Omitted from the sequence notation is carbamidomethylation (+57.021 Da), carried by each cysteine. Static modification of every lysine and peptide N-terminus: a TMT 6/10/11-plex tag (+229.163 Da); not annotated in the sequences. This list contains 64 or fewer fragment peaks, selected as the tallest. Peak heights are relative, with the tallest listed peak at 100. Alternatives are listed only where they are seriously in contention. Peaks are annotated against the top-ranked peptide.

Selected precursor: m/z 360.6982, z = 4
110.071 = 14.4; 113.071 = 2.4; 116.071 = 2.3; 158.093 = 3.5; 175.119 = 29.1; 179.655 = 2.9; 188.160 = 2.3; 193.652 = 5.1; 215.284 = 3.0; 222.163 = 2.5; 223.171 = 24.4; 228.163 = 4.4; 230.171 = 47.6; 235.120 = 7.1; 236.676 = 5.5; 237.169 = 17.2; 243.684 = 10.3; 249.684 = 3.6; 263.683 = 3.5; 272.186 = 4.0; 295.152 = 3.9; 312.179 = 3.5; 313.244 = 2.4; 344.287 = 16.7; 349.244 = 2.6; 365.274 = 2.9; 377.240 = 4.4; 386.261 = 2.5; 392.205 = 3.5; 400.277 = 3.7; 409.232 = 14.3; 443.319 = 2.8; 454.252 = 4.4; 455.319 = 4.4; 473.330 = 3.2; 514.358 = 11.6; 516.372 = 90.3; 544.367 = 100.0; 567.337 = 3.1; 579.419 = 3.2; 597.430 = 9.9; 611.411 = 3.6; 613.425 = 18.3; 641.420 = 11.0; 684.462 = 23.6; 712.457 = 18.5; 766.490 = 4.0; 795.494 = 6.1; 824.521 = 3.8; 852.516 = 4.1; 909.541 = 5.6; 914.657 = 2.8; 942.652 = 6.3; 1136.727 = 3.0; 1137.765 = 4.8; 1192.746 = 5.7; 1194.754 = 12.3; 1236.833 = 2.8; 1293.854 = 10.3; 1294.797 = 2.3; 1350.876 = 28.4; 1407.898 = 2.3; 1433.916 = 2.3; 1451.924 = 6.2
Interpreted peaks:
* 175.119 = y(1) +R
* 312.179 = y(2) +H
* 454.252 = y(4) +AA
* 567.337 = y(5) +L
* 377.240 = b(1) +F
* 158.093 = y(1)-NH3
* 295.152 = y(2)-NH3
* 349.244 = a(1)
* 110.071 = imm. H
* 230.171 = tag ion
Best candidate: FSQGSHLAAHR
Estimated confidence: 0.90
Error: +0.3 ppm; Explained intensity: 17%; Backbone bonds with an ion: 5 of 10; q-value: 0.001; Protein: DNA-binding protein REPIN1 (REPIN1, Q9BWE0); Protein positions: 440-450; Protein's organism: Homo sapiens; Precursor neutral mass: 1438.764 Da; Order not fixed by the main ion series: S2-H6

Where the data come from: Organism: Homo sapiens. The sample: strain: iPSC line with NKX2-1 GFP and SFTPC tdTomato reporters; material: iPSC-derived alveolar epithelial type 2 cells; genotype: doxycycline-inducible KRAS G12D in AAVS1; extract: whole proteome; tmt mix: doxycycline vs vehicle. The peptides come from proteins digested with trypsin. Instrument of acquisition: Q Exactive HF-X. Where isotope peaks gave a fragment's charge, it was converted to its singly charged m/z.